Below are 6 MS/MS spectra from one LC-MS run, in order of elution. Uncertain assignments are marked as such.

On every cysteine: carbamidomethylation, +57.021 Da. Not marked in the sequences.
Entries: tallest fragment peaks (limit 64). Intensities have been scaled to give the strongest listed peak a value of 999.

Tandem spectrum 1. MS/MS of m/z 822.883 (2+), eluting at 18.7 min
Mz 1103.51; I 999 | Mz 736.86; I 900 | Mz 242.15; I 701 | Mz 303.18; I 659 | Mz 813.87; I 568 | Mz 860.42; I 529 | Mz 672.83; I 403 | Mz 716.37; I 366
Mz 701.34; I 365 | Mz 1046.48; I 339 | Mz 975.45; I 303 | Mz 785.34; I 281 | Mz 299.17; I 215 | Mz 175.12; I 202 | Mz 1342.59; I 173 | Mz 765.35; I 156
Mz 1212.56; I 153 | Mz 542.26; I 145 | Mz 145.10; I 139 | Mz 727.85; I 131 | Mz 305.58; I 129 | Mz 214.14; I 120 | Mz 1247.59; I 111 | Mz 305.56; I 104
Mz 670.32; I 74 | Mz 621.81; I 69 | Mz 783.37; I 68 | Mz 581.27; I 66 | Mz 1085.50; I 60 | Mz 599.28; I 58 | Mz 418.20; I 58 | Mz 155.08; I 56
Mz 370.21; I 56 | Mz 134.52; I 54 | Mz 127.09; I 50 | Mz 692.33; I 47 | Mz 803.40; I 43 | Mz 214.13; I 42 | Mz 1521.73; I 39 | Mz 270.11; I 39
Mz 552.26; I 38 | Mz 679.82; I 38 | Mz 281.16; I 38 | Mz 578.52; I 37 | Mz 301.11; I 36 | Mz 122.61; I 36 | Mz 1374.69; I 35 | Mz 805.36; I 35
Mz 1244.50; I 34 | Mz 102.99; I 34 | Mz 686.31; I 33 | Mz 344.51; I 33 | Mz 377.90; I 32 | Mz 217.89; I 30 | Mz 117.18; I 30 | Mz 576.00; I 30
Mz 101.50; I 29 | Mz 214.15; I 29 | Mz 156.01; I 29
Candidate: GDAGP[+15.9949]KGADGSP[+15.9949]GKDGAR 50%
Neutral mass: 1643.751 Da
Peak assignments: 1103.51 [y12]; 736.86 [y16²⁺]; 242.15 [internal P[+15.9949]K]; 303.18 [y3]; 813.87 [parent-H2O²⁺]; 860.42 [y9]; 672.83 [y14²⁺]; 716.37 [y7]; 701.34 [y15²⁺]; 1046.48 [y11]; 975.45 [y10]; 785.34 [b9]; 299.17 [internal GP[+15.9949]K]; 175.12 [y1]; 1342.59 [b15]; 542.26 [b6]; 727.85 [y16-H2O²⁺]; 670.32 [b8]; 581.27 [b7-H2O]; 1085.50 [y12-H2O]; 599.28 [b7]; 418.20 [y4]; 370.21 [internal AGP[+15.9949]K]; 692.33 [y15-H2O²⁺]; 803.40 [y8]; 552.26 [y12²⁺]; 301.11 [b4]

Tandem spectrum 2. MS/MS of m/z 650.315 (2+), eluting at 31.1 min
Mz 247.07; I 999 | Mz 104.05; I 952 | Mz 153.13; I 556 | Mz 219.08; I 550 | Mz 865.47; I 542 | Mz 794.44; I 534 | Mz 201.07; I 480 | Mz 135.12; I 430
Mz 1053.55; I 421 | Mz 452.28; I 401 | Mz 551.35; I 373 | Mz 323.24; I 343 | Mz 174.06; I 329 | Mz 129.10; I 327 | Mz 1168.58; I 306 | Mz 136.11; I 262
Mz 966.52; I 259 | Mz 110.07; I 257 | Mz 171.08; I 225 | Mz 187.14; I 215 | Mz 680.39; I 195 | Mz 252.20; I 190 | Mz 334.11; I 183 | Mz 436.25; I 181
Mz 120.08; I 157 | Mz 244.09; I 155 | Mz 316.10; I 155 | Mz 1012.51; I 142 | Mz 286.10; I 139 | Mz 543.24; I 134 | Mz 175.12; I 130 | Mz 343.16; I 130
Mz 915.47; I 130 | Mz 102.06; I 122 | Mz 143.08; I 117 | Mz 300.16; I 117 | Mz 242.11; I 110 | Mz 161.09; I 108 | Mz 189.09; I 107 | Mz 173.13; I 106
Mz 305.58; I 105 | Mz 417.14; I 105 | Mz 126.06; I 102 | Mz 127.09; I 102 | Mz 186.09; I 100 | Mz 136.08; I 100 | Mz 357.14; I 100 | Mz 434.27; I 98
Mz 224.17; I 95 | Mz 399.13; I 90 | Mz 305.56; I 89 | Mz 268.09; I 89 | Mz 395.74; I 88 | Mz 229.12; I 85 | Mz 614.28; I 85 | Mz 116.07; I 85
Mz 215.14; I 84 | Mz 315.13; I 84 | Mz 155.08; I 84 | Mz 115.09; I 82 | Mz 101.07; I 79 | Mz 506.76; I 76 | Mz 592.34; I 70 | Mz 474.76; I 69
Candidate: MDSTANEVEAVK[+6.0201] 99%
PTMs: a heavy SILAC label on K12
Theoretical neutral mass: 1298.6120 Da
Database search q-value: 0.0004
Species: Mus musculus
Neutral mass: 1298.615 Da
Peak assignments: 247.07 [b2]; 104.05 [immonium M]; 153.13 [y1]; 219.08 [a2]; 865.47 [y8]; 794.44 [y7]; 135.12 [y1-H2O]; 1053.55 [y10]; 452.28 [y4]; 551.35 [y5]; 323.24 [y3]; 1168.58 [y11]; 136.11 [y1-NH3]; 966.52 [y9]; 171.08 [internal ST-H2O]; 680.39 [y6]; 252.20 [y2]; 334.11 [b3]; 244.09 [internal NE]; 316.10 [b3-H2O]; 343.16 [internal NEV]; 102.06 [immonium E]; 300.16 [internal VEA]; 161.09 [internal ST-CO]; 189.09 [internal ST]; 417.14 [b4-H2O]; 186.09 [internal AN]; 434.27 [y4-H2O]; 229.12 [internal EV]; 315.13 [internal ANE]; 474.76 [y9-H2O²⁺]

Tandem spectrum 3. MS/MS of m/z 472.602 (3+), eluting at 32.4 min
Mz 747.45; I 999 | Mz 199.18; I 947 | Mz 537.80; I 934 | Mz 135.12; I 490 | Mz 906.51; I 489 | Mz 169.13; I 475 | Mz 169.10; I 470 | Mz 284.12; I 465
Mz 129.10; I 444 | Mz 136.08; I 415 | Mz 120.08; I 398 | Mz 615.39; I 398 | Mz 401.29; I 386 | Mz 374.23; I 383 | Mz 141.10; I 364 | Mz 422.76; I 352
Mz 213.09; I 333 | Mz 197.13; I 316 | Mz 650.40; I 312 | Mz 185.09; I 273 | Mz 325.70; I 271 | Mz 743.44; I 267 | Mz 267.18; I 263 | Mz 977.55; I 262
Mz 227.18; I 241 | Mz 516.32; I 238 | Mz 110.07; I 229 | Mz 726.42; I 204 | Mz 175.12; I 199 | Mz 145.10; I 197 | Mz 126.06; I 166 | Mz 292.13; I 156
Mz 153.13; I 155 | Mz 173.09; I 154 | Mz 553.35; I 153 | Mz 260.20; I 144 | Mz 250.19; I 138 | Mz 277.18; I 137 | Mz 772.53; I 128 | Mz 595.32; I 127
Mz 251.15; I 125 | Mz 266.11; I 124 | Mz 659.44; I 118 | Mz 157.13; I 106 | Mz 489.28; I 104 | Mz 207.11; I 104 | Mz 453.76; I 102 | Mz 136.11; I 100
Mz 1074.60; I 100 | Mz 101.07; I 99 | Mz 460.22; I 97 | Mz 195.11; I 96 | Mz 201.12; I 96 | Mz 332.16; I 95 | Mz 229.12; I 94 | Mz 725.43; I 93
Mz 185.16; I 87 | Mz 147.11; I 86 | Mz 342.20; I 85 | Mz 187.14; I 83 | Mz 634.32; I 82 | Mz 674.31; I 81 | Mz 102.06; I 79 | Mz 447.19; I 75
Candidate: ILDPAYQVDK[+6.0201]GGK[+6.0201] 99%
PTMs: a heavy SILAC label on K10 and a heavy SILAC label on K13
Theoretical neutral mass: 1414.7859 Da
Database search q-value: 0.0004
Species: Mus musculus
Neutral mass: 1414.784 Da
Peak assignments: 199.18 [a2]; 537.80 [y10²⁺]; 135.12 [y1-H2O]; 906.51 [y8]; 284.12 [internal DPA]; 136.08 [immonium Y]; 615.39 [y6]; 401.29 [y4]; 743.44 [y7]; 267.18 [y3]; 977.55 [y9]; 227.18 [b2]; 516.32 [y5]; 726.42 [y7-NH3]; 153.13 [y1]; 595.32 [y11²⁺]; 489.28 [y9²⁺]; 453.76 [y8²⁺]; 136.11 [y1-NH3]; 1074.60 [y10]; 101.07 [immonium Q]; 460.22 [internal PAYQ]; 332.16 [internal PAY]; 725.43 [y7-H2O]; 342.20 [b3]; 674.31 [internal PAYQVD]; 447.19 [internal DPAY]

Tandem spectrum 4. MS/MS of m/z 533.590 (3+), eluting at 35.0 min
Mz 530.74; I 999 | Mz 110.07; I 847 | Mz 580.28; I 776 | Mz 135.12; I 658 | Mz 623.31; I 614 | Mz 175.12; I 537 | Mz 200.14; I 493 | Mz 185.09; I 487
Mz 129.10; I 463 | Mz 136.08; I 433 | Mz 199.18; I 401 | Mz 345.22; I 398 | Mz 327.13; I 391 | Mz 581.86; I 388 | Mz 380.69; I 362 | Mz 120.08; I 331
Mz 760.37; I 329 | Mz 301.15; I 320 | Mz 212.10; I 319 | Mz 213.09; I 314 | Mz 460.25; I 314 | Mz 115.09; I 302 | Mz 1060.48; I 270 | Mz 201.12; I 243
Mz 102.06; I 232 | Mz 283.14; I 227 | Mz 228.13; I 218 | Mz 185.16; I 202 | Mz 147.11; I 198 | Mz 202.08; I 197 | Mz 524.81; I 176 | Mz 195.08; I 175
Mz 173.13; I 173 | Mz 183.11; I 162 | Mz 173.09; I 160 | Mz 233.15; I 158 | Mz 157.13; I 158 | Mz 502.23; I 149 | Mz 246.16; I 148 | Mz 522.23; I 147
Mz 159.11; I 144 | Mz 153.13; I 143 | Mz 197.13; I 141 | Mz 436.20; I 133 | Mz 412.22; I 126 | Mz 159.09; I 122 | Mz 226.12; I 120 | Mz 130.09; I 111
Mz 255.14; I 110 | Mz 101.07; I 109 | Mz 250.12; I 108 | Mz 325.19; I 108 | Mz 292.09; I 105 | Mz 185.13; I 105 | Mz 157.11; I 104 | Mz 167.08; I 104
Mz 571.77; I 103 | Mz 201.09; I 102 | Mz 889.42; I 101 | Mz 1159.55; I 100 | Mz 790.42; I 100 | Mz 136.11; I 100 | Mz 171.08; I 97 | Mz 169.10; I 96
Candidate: DPNIVGNEHYDVAR 99%
PTMs: none
Theoretical neutral mass: 1597.7485 Da
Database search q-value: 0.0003
Species: Mus musculus
Neutral mass: 1597.748 Da
Peak assignments: 530.74 [y9²⁺]; 110.07 [immonium H]; 580.28 [y10²⁺]; 623.31 [y5]; 175.12 [y1]; 200.14 [internal NI-CO]; 185.09 [a2]; 136.08 [immonium Y]; 345.22 [y3]; 327.13 [b3]; 380.69 [y6²⁺]; 760.37 [y6]; 212.10 [internal PN]; 213.09 [b2]; 460.25 [y4]; 1060.48 [y9]; 102.06 [immonium E]; 228.13 [internal NI]; 195.08 [b2-H2O]; 502.23 [y8²⁺]; 246.16 [y2]; 522.23 [y9-NH3²⁺]; 436.20 [y7-H2O²⁺]; 325.19 [internal PNI]; 157.11 [y1-H2O]; 571.77 [y10-NH3²⁺]; 889.42 [y7]; 1159.55 [y10]

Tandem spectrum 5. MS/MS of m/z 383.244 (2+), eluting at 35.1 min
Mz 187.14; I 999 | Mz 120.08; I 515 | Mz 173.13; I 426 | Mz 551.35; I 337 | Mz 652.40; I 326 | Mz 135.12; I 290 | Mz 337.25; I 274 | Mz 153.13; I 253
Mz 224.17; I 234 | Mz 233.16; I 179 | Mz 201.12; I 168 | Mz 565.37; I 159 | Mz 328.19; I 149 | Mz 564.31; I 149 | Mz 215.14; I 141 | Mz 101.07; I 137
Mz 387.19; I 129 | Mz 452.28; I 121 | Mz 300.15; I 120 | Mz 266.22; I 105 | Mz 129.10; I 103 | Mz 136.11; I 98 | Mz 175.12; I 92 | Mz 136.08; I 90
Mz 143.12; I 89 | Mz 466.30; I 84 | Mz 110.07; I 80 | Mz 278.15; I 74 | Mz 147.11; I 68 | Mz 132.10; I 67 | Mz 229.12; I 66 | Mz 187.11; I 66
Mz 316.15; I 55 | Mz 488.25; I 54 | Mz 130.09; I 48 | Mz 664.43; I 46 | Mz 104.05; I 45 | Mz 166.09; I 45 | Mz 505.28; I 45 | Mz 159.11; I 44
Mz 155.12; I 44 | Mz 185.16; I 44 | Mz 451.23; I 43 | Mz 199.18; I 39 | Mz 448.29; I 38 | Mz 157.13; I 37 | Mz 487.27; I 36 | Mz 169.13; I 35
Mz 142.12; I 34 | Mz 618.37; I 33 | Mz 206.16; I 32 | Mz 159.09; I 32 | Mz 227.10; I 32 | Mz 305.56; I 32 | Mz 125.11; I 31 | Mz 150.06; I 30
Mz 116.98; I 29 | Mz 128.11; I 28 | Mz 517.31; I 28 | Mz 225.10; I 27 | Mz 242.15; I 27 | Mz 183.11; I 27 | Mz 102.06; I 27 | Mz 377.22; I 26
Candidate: TLVDIAK[+6.0201] 98%
PTMs: a heavy SILAC label on K7
Theoretical neutral mass: 764.4739 Da
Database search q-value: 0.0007
Neutral mass: 764.473 Da
Peak assignments: 187.14 [a2]; 551.35 [y5]; 135.12 [y1-H2O]; 337.25 [y3]; 153.13 [y1]; 224.17 [y2]; 328.19 [internal LVD]; 215.14 [b2]; 452.28 [y4]; 300.15 [internal DIA]; 136.11 [y1-NH3]; 664.43 [y6]; 206.16 [y2-H2O]

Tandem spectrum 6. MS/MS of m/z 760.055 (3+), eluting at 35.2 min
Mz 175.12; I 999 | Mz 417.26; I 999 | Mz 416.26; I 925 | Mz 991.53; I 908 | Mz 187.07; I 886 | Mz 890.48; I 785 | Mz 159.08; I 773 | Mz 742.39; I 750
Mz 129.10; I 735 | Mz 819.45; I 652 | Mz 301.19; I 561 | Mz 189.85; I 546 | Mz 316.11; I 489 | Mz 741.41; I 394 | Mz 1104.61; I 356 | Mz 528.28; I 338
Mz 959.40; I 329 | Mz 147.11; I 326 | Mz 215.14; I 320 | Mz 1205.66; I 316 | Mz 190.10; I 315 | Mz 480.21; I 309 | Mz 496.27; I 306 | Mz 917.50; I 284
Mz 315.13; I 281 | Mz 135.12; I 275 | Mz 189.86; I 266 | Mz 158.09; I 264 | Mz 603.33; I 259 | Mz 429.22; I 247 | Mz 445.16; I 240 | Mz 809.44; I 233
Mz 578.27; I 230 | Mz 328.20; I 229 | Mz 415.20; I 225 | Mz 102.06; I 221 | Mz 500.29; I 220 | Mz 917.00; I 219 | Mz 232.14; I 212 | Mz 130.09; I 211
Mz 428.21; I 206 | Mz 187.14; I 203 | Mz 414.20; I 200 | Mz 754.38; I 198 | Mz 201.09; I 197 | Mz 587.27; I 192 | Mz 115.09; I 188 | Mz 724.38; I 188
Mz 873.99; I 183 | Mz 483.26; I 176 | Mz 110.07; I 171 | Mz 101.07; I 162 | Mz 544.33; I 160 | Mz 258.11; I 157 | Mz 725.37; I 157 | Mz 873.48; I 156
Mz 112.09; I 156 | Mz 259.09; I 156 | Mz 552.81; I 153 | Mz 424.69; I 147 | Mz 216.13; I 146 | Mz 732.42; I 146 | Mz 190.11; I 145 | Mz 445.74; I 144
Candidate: DAEESKGNQLTLTASQRFPGK selected as M+1 99%
PTMs: none
Theoretical neutral mass: 2276.1397 Da
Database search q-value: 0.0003
Species: Mus musculus
Neutral mass: 2277.143 Da (M+1 peak)
Peak assignments: 991.53 [y9]; 187.07 [b2]; 890.48 [y8]; 159.08 [a2]; 129.10 [y1-H2O]; 819.45 [y7]; 301.19 [y3]; 316.11 [b3]; 1104.61 [y10]; 959.40 [b9]; 147.11 [y1]; 215.14 [internal LT]; 1205.66 [y11]; 480.21 [b9²⁺]; 496.27 [y9²⁺]; 917.50 [y17²⁺ M+1]; 603.33 [y11²⁺]; 445.16 [b4]; 809.44 [y15²⁺]; 578.27 [b11-H2O²⁺]; 102.06 [immonium E]; 917.00 [y17²⁺]; 130.09 [y1-NH3]; 187.14 [internal LT-CO]; 201.09 [internal AE]; 587.27 [b11²⁺]; 873.99 [y16²⁺ M+1]; 101.07 [immonium Q]; 873.48 [y16²⁺]; 112.09 [immonium R-NH3]; 259.09 [internal EE]; 552.81 [y10²⁺]; 216.13 [internal SK]; 732.42 [y6]; 445.74 [y8²⁺]

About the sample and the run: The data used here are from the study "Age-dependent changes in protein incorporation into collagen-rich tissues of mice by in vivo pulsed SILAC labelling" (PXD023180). organism=Mus musculus. The sample: treatment: pulsed SILAC heavy lysine diet. Proteolytic enzyme: trypsin. Fragmentation used: HCD.